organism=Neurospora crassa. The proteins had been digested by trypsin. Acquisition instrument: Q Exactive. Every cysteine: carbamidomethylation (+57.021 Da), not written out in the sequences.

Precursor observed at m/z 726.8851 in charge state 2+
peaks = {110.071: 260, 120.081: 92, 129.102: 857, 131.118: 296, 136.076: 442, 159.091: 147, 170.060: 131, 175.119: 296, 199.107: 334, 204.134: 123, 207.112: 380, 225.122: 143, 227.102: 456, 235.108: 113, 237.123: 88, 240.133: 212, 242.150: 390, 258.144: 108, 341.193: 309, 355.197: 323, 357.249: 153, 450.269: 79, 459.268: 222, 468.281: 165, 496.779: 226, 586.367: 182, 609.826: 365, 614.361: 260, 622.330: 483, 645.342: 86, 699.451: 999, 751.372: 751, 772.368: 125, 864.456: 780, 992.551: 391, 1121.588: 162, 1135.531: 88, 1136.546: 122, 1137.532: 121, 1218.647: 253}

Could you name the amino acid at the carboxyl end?
R = arginine.

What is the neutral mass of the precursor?
1451.756 Da, found by subtracting 1.00728 from the m/z and multiplying the difference by 2.

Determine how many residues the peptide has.
Its length is 12 residues.

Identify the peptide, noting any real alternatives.
YAPEKIEYGINR (strong, 90%)

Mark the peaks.
imm. Y: 136.076
y(1)+: 175.119
int(PE-CO): 199.107
a(2)+: 207.112
int(PE): 227.102
b(2)+: 235.108
int(EK-H2O): 240.133
int(EK): 258.144
int(PEK): 355.197
y(4)+: 459.268
int(PEKI): 468.281
y(8)++: 496.779
y(10)++: 609.826
y(5)+: 622.330
y(11)++: 645.342
y(6)+: 751.372
y(7)+: 864.456
y(8)+: 992.551
y(9)+: 1121.588
y(10)+: 1218.647